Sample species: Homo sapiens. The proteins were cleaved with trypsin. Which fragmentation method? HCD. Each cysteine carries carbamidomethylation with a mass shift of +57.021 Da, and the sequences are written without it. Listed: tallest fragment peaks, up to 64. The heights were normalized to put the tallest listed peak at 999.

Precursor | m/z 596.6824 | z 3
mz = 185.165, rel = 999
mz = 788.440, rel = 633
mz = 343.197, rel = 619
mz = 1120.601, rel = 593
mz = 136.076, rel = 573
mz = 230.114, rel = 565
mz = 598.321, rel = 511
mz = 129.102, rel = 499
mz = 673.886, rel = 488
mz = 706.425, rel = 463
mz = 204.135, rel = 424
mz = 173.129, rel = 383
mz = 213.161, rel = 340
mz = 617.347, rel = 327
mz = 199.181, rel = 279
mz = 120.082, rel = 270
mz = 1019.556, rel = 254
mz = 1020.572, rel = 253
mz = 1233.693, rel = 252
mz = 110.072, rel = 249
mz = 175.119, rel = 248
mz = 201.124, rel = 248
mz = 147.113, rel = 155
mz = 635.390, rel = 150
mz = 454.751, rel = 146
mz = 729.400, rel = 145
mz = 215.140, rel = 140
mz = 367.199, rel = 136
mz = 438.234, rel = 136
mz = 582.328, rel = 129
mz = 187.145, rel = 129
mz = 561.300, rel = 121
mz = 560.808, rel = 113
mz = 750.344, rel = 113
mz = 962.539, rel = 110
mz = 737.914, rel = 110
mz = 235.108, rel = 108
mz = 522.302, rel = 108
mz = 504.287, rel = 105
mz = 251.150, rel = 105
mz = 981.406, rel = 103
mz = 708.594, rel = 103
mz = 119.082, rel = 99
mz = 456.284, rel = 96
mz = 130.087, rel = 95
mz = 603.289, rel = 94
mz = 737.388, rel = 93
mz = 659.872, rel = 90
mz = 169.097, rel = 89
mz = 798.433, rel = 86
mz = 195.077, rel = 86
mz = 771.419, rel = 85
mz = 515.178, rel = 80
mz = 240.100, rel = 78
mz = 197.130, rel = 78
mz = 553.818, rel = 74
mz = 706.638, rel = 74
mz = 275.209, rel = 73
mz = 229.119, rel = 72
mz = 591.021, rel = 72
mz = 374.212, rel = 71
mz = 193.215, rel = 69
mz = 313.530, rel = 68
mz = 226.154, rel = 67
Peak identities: 147.113 y1 +K | 204.135 y2 +G | 367.199 y3 +Y | 438.234 y4 +A | 737.388 y7 +AVE | 962.539 y9 +PK | 1019.556 y10 +G | 1120.601 y11 +T | 560.808 y11(2+) | 1233.693 y12 +I | 617.347 y12(2+) | 673.886 y13(2+) +L | 737.914 y14(2+) +Q | 788.440 y15(2+) +T | 213.161 b2 +VL | 129.102 y1-18 | 130.087 y1-17 | 729.400 y14-17(2+) | 185.165 a2 | 187.145 LT-28 internal | 197.130 LT-18 internal | 201.124 VE-28 internal | 215.140 LT internal | 226.154 PK internal | 229.119 VE internal | 230.114 TQ internal | 235.108 AY internal | 343.197 LTQ internal | 456.284 LTQL internal | 136.076 imm. Y
Sequences that fit:
1) VLTQLITGPKAVEAYGK | 0.99
PTMs: none | Chemical formula: C82H138N20O24 | Theoretical neutral mass: 1787.0193 Da | Precursor mass error: +3.4 ppm | Source protein: Delta-sarcoglycan (SGCD, Q92629) | Position in protein: 120-136 | Taxon: Homo sapiens | Measured neutral mass: 1787.025 Da | Order not shown by the fragments: V1-L2, P9-K10, A11-E13